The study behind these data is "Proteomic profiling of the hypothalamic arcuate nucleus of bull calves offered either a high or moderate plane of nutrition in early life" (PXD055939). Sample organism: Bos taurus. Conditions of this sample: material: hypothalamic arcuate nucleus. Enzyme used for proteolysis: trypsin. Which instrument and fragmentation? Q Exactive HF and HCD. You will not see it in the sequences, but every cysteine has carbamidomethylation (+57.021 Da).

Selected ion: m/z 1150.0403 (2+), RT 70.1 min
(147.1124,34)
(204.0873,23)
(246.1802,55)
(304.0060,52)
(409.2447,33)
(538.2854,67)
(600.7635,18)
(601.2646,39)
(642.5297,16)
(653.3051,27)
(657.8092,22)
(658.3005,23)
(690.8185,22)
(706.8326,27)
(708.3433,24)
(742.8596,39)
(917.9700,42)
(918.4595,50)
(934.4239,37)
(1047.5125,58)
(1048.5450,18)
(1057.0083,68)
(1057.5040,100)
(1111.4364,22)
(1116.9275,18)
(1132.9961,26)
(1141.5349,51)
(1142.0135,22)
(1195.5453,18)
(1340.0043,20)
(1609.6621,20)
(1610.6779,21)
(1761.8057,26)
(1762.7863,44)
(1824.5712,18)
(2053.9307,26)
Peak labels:
- y18++ 13C, 1057.5040
- y18++, 1057.0083
- y4, 538.2854
- b9, 1047.5125
- y2, 246.1802
- parent-NH3++, 1141.5349
- y16++, 917.9700
- b8, 934.4239
- y1, 147.1124
- y3, 409.2447
- y5, 653.3051
- b16, 1761.8057
- y10, 1195.5453
First choice: ADYDREALLGGQEEVDEYVK
Probability: 99%
Other candidates: none found
Modified residues: none
Formula: C99H151N25O38
Theoretical neutral mass: 2298.0652 Da
Precursor error: +0.4 ppm
Intensity explained: 50%
Source protein: Reticulocalbin-2 (RCN2, Q0VCQ9)
Protein positions: 37-56